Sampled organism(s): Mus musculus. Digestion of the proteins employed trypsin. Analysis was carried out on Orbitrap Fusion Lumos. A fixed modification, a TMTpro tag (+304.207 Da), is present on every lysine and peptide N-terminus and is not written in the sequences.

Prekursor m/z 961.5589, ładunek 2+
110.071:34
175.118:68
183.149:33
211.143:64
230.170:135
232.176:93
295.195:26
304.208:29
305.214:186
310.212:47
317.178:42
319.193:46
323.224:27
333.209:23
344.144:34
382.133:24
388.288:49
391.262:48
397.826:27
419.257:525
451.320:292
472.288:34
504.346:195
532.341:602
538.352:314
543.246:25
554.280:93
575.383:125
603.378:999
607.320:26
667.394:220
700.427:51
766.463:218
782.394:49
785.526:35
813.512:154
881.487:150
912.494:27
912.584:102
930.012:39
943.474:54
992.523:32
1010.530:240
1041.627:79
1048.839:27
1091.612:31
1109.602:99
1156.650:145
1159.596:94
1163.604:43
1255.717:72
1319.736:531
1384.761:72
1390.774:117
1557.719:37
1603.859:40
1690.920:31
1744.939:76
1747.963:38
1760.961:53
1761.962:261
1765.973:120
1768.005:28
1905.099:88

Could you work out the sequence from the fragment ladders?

The precursor, m/z 961.5589 with charge state 2+, has neutral mass 1921.103 Da.

Reading from the C-terminal end, the y series starts at water plus a proton (19.018):
y1 451.320: +432.302 = K(+304.21)
y2 538.352: +87.032 = S
y3 667.394: +129.042 = possibly E
y4 766.463: +99.069 = V
y5 881.487: +115.024 = D
y6 1010.530: +129.043 = E
y7 1109.602: +99.072 = V
y9 1319.736: +210.134 = possibly L/I + P (order not shown)
y10 1390.774: +71.038 = A
From the last y ion to the intact peptide (MH+): 531.34 = possibly A + R, or L/I + N, or Q + V, after taking off the terminal +304.21 (order not shown)

b series | from N-terminus | start H+ (1.007):
b1 419.257: +418.250 = N with the terminal +304.21
b2 532.341: +113.084 = L/I
b3 603.378: +71.037 = A
b4 700.427: +97.049 = P
b5 813.512: +113.085 = L/I
b6 912.584: +99.072 = V
b7 1041.627: +129.043 = E
b8 1156.650: +115.023 = D
b9 1255.717: +99.067 = V
b10 1384.761: +129.044 = possibly E
Gap between the last b ion and the whole peptide (MH+, less water): 519.34 = possibly K(+304.21) + S (order not shown)

From these steps alone: NLAPLVEDV[129.044 Da]SK. Each L may be isoleucine.

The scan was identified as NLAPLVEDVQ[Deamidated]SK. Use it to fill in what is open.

129.044 Da is Q[Deamidated], whose residues add up to 129.043.
Total: 1921.102 Da calculated, 1921.103 Da from the precursor.

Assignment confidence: 99%
Explained peaks: 603.38 -> b3+, 532.34 -> b2+, 1319.74 -> y9+, 419.26 -> b1+, 538.35 -> y2+, 451.32 -> y1+, 1010.53 -> y6+, 667.39 -> y3+, 766.46 -> y4+, 504.35 -> a2+, 305.21 -> tag ion, 813.51 -> b5+, 881.49 -> y5+, 1156.65 -> b8+, 575.38 -> a3+, 1390.77 -> y10+, 912.58 -> b6+, 1109.60 -> y7+, 554.28 -> PLVED internal, 1041.63 -> b7+, 1384.76 -> b10+, 1255.72 -> b9+, 211.14 -> PL internal, 700.43 -> b4+, 391.26 -> a1+, 310.21 -> PLV internal, 344.14 -> VED internal, 183.15 -> PL-CO internal, 992.52 -> y6-H2O+